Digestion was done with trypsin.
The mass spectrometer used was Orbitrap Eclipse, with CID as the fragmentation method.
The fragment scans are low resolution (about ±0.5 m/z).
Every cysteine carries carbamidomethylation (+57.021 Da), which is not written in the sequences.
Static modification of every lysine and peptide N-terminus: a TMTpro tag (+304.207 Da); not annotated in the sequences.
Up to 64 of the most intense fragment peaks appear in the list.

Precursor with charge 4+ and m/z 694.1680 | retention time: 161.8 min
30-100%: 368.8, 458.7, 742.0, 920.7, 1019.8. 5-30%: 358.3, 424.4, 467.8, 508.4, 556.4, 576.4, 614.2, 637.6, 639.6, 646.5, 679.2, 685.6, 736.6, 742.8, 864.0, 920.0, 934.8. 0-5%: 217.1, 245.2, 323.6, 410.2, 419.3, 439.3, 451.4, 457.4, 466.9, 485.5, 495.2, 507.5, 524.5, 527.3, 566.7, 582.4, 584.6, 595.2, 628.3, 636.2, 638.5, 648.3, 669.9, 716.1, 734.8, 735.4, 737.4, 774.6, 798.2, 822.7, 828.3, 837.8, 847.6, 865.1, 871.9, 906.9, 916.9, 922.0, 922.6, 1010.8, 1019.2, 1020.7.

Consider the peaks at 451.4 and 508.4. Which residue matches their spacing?
Subtraction gives 57.0, which matches the residue mass of glycine (G) (57.0).

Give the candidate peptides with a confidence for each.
{"LVEQYKLPFLPTPMGK": 0.99}

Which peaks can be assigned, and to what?
y4++ 368.8; y1 451.4; y6++ 467.8; y2 508.4; y7++ 524.5; y3 639.6; b3 or y9++ 646.5; b6++ 685.6; y4 736.6; b7++ 742.0; b4 774.6; b9++ 864.0; b10++ 920.7; y6 934.8; b12++ 1019.8